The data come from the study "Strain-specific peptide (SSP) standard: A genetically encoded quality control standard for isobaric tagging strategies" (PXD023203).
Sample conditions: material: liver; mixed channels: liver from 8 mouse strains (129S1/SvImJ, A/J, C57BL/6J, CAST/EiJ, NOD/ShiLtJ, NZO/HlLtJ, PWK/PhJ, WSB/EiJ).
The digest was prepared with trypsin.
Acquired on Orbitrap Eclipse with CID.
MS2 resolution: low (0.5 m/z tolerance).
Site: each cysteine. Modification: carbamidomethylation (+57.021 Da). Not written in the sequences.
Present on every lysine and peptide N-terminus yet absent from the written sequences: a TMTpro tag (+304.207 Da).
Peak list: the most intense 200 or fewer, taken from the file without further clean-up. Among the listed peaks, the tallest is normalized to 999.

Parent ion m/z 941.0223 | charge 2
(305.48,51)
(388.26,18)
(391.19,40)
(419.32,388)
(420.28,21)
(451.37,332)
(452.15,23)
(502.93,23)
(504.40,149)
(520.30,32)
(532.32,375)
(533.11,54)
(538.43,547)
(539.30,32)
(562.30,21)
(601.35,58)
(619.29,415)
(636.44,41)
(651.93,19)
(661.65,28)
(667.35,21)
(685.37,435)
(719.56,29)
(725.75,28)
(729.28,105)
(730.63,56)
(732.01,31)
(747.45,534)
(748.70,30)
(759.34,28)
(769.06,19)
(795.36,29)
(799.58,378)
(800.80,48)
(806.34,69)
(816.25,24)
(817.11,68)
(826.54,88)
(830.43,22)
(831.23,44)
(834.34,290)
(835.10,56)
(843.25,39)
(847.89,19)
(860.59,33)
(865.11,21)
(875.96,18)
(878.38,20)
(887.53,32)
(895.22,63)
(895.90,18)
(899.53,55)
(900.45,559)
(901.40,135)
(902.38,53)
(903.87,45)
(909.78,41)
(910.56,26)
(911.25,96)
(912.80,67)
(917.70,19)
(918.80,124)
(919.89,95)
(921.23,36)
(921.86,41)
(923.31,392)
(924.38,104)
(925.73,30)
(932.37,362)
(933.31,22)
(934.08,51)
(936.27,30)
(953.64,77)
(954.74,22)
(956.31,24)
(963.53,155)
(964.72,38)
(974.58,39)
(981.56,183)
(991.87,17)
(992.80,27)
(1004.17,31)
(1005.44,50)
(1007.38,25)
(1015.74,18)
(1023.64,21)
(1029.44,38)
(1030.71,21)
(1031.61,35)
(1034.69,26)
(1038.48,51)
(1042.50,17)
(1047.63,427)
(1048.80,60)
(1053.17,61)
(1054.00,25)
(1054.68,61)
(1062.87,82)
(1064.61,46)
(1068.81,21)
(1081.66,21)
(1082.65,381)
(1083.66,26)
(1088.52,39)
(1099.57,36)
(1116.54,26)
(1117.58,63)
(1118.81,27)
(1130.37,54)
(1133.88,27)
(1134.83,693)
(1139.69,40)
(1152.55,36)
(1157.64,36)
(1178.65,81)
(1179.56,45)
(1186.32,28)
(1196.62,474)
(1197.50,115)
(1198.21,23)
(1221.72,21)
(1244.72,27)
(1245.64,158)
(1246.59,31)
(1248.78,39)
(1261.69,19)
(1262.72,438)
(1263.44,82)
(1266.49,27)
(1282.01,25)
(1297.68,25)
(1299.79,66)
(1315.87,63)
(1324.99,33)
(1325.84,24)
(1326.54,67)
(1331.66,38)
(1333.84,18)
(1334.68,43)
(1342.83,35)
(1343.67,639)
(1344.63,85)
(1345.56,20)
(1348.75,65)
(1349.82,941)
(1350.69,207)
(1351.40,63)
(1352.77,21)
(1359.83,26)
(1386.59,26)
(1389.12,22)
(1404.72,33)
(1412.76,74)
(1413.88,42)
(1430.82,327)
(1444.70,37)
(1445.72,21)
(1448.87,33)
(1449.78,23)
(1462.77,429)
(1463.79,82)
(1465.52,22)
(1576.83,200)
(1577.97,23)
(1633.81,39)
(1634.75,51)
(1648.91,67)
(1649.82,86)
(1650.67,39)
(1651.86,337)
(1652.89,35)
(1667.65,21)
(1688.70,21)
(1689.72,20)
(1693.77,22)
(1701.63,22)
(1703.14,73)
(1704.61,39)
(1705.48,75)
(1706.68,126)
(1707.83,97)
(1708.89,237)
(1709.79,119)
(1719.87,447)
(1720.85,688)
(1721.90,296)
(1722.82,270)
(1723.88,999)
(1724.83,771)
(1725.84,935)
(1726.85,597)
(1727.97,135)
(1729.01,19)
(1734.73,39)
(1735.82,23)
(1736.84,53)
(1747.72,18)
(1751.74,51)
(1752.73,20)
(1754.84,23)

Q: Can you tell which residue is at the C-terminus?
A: That is lysine (K).

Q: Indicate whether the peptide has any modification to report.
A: No modifications to list.

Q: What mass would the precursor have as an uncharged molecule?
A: (m/z − 1.00728) × 2 = 1880.030 Da.

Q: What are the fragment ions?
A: y1 = 451.37, y2 = 538.43, y3 = 685.37, y4 = 799.58, y5 = 900.45, y6 = 1047.63, y7 = 1134.83, y8 = 1262.72, y9 = 1349.82, y10 = 1462.77, b1 = 419.32, b2 = 532.32, b3 = 619.29, b4 = 747.45, b5 = 834.34, b6 = 981.56, b7 = 1082.65, b8 = 1196.62, b9 = 1343.67, b10 = 1430.82, y8-H2O = 1244.72, y8-NH3 = 1245.64, b3-H2O = 601.35, b4-H2O = 729.28, b6-H2O = 963.53, b7-H2O = 1064.61, b8-H2O = 1178.65, b10-H2O = 1412.76, a2 = 504.40, a4 = 719.56, precursor-H2O 2+ = 932.37, b1 isotope = 420.28, y2 isotope = 539.30, y5 isotope = 901.40, b6-H2O isotope = 964.72, y6 isotope = 1048.80, b7 isotope = 1083.66, b8 isotope = 1197.50, y8-NH3 isotope = 1246.59, b9 isotope = 1344.63, y9 isotope = 1350.69, b10-H2O isotope = 1413.88, y10 isotope = 1463.79

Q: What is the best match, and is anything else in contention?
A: NISQSFTNFSK, 99%

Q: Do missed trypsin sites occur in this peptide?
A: Zero missed sites.

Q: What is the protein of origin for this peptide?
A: Cytochrome P450 2C29 (Cyp2c29, Q64458), residues 49 to 59.